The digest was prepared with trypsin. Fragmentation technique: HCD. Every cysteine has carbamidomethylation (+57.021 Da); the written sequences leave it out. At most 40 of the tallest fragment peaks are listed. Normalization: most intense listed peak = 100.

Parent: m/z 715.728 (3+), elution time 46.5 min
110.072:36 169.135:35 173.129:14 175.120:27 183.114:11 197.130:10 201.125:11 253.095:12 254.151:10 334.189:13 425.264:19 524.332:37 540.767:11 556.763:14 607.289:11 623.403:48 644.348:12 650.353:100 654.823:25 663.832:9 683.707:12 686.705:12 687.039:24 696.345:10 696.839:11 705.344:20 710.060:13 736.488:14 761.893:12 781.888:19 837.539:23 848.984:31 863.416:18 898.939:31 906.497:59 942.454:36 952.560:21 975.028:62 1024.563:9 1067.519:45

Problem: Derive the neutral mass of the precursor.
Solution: 2144.162 Da, calculated as (m/z − 1.00728) × 3.

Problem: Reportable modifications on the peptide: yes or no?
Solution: None to report.

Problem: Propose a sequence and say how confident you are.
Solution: PVHDAAREGFLDTLVVLHR
Reliability: confident
Lower-ranked matches: -

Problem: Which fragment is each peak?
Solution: 175.12 (y1), 425.26 (y3), 524.33 (y4), 623.40 (y5), 736.49 (y6), 837.54 (y7), 952.56 (y8), 848.98 (y15^2), 906.50 (y16^2), 975.03 (y17^2), 650.35 (y17^3), 1024.56 (y18^2), 197.13 (b2), 334.19 (b3), 540.77 (b10^2), 654.82 (b12^2), 705.34 (b13^2), 761.89 (b14^2), 696.35 (b13-H2O^2), 696.84 (b13-NH3^2), 169.14 (a2), 253.10 (internal-HD), 110.07 (H immonium)